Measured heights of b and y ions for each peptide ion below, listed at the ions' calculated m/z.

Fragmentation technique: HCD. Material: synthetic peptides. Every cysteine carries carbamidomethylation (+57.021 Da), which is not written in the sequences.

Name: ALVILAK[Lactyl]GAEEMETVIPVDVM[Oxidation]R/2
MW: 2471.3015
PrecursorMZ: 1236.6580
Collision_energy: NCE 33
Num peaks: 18
175.12 23 y1
185.13 12 b2
284.20 33 b3
397.28 24 b4
421.22 17 y3
510.36 10 b5
536.25 6 y4
581.40 18 b6
732.37 100 y6
781.52 13 b7
838.54 11 b8
845.45 23 y7
909.58 8 b9
1038.62 5 b10
1045.57 7 y9
1563.74 5 y13
1634.78 6 y14
1691.80 13 y15

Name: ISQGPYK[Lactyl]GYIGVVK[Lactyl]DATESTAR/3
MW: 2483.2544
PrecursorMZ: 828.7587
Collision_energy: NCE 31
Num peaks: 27
175.12 100 y1
201.12 6 b2
246.16 3 y2
329.18 14 b3
368.19 5 y7^2
434.24 10 y4
525.76 8 y9^2
533.76 6 b9^2
563.28 8 y5
575.29 3 y10^2
590.31 2 b10^2
618.82 3 b11^2
646.32 1 b6
653.34 1 y12^2
664.33 19 y6
735.36 29 y7
846.44 4 b7
850.39 36 y8
903.46 2 b8
961.50 2 b17^2
1050.51 25 y9
1066.52 8 b9
1149.57 28 y10
1248.64 2 y11
1305.66 10 y12
1335.69 1 b12
1434.76 2 b13

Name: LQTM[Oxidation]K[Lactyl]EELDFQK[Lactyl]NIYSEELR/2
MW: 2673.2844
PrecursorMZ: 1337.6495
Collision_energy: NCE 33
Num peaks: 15
175.12 56 y1
242.15 26 b2
288.20 45 y2
417.25 25 y3
546.29 19 y4
633.32 57 y5
796.38 100 y6
909.47 16 y7
1023.51 66 y8
1223.63 57 y9
1351.69 56 y10
1498.75 68 y11
1613.78 77 y12
1726.86 27 y13
1855.91 20 y14

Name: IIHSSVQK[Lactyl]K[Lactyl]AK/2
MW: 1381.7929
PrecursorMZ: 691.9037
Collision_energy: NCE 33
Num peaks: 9
147.11 13 y1
218.15 14 y2
364.23 30 b3
578.82 100 y9^2
635.36 15 y10^2
845.51 16 y6
932.54 27 y7
1019.57 83 y8
1156.63 37 y9